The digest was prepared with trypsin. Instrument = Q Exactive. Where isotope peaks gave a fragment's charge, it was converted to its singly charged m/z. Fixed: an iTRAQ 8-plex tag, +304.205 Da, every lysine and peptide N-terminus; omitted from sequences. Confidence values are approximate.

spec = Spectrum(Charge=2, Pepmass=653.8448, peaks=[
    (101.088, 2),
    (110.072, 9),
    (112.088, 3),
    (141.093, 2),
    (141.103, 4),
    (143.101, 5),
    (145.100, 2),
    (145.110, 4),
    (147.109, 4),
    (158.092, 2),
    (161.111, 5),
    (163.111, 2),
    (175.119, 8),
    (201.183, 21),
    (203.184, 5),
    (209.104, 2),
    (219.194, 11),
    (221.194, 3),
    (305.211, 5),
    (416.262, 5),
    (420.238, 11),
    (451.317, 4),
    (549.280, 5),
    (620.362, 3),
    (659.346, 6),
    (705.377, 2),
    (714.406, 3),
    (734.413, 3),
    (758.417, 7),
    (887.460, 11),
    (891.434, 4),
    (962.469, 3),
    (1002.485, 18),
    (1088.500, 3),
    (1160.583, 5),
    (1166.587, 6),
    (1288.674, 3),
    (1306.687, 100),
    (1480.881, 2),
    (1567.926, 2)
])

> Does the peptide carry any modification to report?
None.

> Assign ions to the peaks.
112.09 -> imm(R-NH3), 158.09 -> y1-NH3, 175.12 -> y1, 305.21 -> cleaved tag, 416.26 -> y4, 420.24 -> b1, 549.28 -> b2, 620.36 -> a3, 659.35 -> y7, 705.38 -> b4, 758.42 -> y8, 887.46 -> y9, 891.43 -> b6, 962.47 -> b7, 1306.69 -> parent

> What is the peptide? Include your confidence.
DEVGGEALGR, probability 99%

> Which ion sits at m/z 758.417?
For m/z 758.417, the assignment is y8: the last 8 residues (VGGEALGR), charge 1+.